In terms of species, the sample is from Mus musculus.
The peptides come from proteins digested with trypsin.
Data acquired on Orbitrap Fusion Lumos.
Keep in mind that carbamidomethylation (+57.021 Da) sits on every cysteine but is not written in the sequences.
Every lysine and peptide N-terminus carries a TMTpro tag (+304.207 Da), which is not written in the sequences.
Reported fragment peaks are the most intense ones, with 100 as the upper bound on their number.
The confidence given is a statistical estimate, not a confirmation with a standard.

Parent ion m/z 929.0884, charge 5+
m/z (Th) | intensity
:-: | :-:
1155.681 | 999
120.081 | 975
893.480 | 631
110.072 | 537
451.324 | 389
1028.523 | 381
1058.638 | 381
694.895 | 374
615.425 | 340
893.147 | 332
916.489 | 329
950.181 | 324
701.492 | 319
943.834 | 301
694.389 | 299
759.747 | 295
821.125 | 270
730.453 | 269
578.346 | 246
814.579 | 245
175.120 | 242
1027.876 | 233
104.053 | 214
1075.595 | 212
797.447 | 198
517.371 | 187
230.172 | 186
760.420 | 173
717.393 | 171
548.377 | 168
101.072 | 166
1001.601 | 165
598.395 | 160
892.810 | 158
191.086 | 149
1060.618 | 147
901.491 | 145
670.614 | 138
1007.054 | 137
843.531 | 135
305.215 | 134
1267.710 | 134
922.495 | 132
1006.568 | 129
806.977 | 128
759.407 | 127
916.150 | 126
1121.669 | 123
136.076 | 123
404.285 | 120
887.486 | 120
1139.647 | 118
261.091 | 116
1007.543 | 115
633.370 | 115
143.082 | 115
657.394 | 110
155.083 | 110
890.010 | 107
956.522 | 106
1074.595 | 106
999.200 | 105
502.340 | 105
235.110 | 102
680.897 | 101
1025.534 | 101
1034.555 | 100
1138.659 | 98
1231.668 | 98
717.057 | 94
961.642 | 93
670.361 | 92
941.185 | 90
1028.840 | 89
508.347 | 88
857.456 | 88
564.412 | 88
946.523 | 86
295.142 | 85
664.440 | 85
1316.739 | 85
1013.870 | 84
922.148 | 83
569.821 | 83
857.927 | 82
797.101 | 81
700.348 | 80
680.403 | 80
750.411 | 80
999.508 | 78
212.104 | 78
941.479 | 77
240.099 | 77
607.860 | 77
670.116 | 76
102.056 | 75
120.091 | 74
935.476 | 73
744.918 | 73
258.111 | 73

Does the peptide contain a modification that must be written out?
No, nothing to report.

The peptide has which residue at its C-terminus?
Arginine, i.e. R.

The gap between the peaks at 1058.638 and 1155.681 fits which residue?
gap=97.043; residue=proline (P); residue mass=97.053

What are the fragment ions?
y1 (175.120) | y4 (502.340) | y5 (615.425) | y6 (730.453) | y7 (843.531) | y9 (1001.601) | y10 (1058.638) | y11 (1155.681) | y11++ (578.346) | b1 (404.285) | b2 (517.371) | b4 (701.492) | b5 (814.579) | b6 (961.642) | b7 (1121.669) | b9++ (694.389) | b15++ (1074.595) | b16+++ (759.407) | b17+++ (797.101) | b20+++ (892.810) | y5-NH3 (598.395) | y11-NH3 (1138.659) | y11-NH3++ (569.821) | y12-H2O++ (633.370) | internal PGG (212.104) | immonium Q (101.072) | immonium E (102.056) | immonium M (104.053) | immonium H (110.072) | immonium F (120.081) | whole tag (305.215) | b9++ isotope (694.895) | b16+++ isotope (759.747) | b20+++ isotope (893.147) | b20+++ 2nd isotope (893.480)

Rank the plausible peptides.
VLLALFCHEPCRPLHQLATDSTFSMEQPGGTLDLTLIR (99%)

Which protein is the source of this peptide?
Transcription intermediary factor 1-beta (Trim28, Q62318), residues 707 to 744.